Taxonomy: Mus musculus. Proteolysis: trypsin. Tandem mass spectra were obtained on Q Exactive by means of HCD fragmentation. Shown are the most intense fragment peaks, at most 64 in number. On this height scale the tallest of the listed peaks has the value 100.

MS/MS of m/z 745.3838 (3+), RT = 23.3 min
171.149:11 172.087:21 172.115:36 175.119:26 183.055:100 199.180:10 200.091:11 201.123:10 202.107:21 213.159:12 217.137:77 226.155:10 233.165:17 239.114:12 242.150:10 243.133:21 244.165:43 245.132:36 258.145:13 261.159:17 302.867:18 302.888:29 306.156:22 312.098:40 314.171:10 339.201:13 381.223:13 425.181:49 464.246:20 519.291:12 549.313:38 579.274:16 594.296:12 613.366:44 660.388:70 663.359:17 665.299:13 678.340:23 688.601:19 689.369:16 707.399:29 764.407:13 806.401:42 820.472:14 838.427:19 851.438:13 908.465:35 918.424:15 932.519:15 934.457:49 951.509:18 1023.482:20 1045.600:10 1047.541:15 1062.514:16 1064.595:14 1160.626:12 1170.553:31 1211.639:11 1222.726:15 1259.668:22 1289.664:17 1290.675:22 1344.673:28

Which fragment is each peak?
217.137 -> a_2, 244.165 -> y_2, 549.313 -> y_5, 245.132 -> b_2, 908.465 -> y_9, 1170.553 -> y_11, 306.156 -> PAH internal, 1023.482 -> y_10, 838.427 -> b_7, 951.509 -> b_8, 663.359 -> y_6, 1064.595 -> b_9, 381.223 -> y_3, 764.407 -> y_7, 851.438 -> y_8, 226.155 -> y_2-H2O

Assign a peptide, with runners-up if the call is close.
MLINQHTLIFDGSTNPAHPK (0.99)